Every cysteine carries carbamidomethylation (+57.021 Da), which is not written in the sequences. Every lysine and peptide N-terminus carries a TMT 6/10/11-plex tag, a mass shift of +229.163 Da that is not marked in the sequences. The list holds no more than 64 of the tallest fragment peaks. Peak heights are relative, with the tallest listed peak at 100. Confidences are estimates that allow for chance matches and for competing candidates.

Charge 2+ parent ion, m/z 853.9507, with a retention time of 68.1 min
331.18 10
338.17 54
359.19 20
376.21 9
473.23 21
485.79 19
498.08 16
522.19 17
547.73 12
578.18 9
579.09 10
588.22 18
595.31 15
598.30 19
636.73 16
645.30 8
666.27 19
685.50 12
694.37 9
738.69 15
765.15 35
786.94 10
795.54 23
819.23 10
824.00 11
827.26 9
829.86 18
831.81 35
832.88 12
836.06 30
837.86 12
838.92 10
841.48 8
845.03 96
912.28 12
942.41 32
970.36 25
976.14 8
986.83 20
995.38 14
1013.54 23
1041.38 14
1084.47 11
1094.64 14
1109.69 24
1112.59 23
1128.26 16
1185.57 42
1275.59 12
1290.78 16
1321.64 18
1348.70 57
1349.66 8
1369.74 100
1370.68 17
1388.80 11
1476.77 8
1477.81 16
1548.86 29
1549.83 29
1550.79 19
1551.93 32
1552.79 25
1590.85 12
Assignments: 595.31 [y5], 694.37 [y6 +V], 795.54 [y7 +T], 942.41 [y8 +F], 1185.57 [y11 +GSV], 1348.70 [y12 +Y], 359.19 [b1 +E], 522.19 [b2 +Y], 666.27 [b4 +GS], 1013.54 [b7 +VFT], 1112.59 [b8 +V], 1275.59 [b9 +Y], 1388.80 [b10 +L], 1094.64 [b8-18], 331.18 [a1], 845.03 [precursor-18(2+)], 1349.66 [y12+i]
Proposed sequence: EYGSVFTVYLGSR (confidence 99%)
Modifications: only the fixed ones | Molecular formula: C76[13C]4H120N17[15N]O23 | Mass error: -0.6 ppm | Explained intensity: 32% | Cleavages seen: 9 of 12 | Source protein: Cytochrome P450 2F2 (Cyp2f2, P33267) | Taxon: Mus musculus

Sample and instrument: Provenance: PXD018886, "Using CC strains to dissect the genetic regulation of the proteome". Sample: Mus musculus. The sample: material: liver; strain: Collaborative Cross inbred strains (mixed); mixed: 10 Collaborative Cross mice of both sexes plus pooled reference channel. Digest: trypsin. Spectra from Orbitrap Fusion Lumos, fragmentation method CID. Fragment tolerance: 0.5 m/z.